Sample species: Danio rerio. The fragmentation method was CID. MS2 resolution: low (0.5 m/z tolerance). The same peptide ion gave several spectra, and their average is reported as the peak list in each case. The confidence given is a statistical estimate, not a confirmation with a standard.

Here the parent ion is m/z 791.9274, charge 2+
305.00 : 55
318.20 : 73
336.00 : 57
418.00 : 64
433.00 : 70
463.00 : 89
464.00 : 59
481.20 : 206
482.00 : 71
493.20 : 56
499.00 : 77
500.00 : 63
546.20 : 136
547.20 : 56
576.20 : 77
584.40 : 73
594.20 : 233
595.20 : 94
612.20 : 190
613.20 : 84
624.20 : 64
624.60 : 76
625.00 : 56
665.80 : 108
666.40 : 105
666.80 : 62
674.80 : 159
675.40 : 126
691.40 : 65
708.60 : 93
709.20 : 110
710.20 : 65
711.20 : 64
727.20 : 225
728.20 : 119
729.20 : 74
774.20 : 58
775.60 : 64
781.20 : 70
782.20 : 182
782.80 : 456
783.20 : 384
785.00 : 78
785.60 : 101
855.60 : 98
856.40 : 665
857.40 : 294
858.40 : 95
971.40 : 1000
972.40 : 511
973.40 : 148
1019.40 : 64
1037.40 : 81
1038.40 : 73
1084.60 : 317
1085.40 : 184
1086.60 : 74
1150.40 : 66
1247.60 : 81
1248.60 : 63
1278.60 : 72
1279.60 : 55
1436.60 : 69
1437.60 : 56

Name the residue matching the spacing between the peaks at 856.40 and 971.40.
A gap of 115.00 fits aspartate (D), residue mass 115.03.

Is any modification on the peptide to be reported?
No, there is none to report.

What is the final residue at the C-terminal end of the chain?
That is lysine (K).

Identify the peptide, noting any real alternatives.
SFTYIDPNVLKSAK
Reliability: very high, 99%

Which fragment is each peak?
971.40: y9
856.40: y8
972.40: y9 isotope
782.80: precursor-18^2
1084.60: y10
857.40: y8 isotope
594.20: b5-18
727.20: b6
481.20: b4-18
612.20: b5
1085.40: y10 isotope
674.80: y12^2
546.20: y5
728.20: b6 isotope
709.20: b6-18
665.80: y12-18^2
595.20: b5-18 isotope
613.20: b5 isotope
1037.40: b9
1247.60: y11
499.00: b4
1278.60: b11
1436.60: b13
1150.40: b10
624.20: y11^2
1019.40: b9-18
1248.60: y11 isotope
336.00: b3
547.20: y5 isotope
1437.60: b13 isotope
1279.60: b11 isotope
305.00: y3

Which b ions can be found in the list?
b3, b4, b5, b6, b9, b10, b11 and b13.